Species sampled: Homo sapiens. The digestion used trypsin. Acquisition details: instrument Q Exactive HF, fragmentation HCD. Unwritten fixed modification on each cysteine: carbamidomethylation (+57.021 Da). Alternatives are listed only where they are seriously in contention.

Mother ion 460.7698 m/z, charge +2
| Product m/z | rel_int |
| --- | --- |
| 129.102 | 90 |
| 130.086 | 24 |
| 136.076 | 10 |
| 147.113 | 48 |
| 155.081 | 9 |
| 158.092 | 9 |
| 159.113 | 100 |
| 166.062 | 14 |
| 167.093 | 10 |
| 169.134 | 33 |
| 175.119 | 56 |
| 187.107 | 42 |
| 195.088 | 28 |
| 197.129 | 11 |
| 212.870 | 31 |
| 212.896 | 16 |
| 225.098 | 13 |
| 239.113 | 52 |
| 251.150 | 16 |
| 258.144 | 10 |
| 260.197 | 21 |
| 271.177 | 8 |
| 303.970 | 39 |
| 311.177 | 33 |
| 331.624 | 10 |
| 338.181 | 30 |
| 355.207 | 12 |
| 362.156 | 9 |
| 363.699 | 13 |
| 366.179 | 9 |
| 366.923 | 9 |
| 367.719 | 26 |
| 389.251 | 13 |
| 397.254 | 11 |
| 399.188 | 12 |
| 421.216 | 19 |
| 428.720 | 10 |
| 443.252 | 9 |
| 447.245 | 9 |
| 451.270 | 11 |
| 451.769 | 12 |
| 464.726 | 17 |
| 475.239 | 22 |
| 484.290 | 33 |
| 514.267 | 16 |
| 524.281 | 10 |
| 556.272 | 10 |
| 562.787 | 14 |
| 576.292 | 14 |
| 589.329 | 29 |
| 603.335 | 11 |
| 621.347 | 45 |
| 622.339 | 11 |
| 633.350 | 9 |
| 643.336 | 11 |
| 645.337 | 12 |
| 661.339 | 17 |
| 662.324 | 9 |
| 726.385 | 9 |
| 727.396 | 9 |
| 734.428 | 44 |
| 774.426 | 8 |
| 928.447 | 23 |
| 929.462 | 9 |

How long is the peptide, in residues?
Residues: 8.

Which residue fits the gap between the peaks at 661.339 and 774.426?
Between the peaks lies a gap of 113.087, matching leucine or isoleucine (L/I), for which the residue mass is 113.084.

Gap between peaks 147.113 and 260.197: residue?
The peaks are 113.084 apart, matching leucine or isoleucine (L/I) with residue mass 113.084.

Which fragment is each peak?
y1: 147.113
y2: 260.197
y3: 397.254
y4: 484.290
y5: 621.347
y5(2+): 311.177
y6: 734.428
y6(2+): 367.719
b2: 187.107
b5: 524.281
b6: 661.339
b7: 774.426
y1-H2O: 129.102
y1-NH3: 130.086
y5-H2O: 603.335
b6-H2O: 643.336
a2: 159.113
a6: 633.350
p-H2O(2+): 451.769
internal-IHS: 338.181
internal-HSH: 362.156
internal-IHSH: 475.239

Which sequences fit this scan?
{"SVIHSHIK": "confident"}

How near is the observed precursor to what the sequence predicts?
Referenced to the computed m/z of 460.7693, the error is +1.2 ppm.

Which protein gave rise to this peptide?
Gamma-interferon-inducible protein 16 (IFI16, Q16666), residues 752 to 759.